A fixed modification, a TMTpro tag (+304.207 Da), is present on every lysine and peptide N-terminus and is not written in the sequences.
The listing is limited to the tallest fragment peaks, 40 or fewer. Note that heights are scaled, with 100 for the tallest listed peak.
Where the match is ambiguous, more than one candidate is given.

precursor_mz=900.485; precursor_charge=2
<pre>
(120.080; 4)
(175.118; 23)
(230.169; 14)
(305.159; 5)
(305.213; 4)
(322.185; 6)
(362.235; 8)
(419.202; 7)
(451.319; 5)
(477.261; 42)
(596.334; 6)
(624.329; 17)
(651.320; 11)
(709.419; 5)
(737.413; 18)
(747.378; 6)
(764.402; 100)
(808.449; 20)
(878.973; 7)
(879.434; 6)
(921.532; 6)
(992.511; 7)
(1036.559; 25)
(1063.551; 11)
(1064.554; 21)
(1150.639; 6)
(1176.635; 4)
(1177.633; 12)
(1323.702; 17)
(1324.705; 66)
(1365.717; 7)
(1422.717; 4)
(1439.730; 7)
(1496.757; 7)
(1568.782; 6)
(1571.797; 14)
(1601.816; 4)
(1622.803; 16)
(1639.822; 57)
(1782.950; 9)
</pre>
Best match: GDFLALDLGGTNFR
P(correct): 0.99
Alternatives: none
Mods: only the fixed ones; Chemical formula: C75[13C]7H127N19[15N]2O24; Explained intensity: 58%; Bonds covered: 10 of 13; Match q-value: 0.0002; Observed mass: 1798.955 Da; Residues the ladder does not order: G9-N12
Assignments: y1 (175.12); y2 (322.19); y6 (651.32); y7 (764.40); y8 (879.43); y9 (992.51); y10 (1063.55); y11 (1176.64); y12 (1323.70); b1 (362.24); b2 (477.26); b3 (624.33); b4 (737.41); b5 (808.45); b6 (921.53); b7 (1036.56); y2-17 (305.16); y3-17 (419.20); y7-17 (747.38); a3 (596.33); a4 (709.42); imm F (120.08); intact tag (305.21)

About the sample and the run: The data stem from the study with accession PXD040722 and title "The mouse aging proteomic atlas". Sample source (organism): Mus musculus. Sample conditions: strain: C57BL/6J; genotype: wild type; mixed in run: ages 6, 15, 24 and 30 months. Digestion protease: trypsin. Spectra were acquired on Orbitrap Fusion Lumos.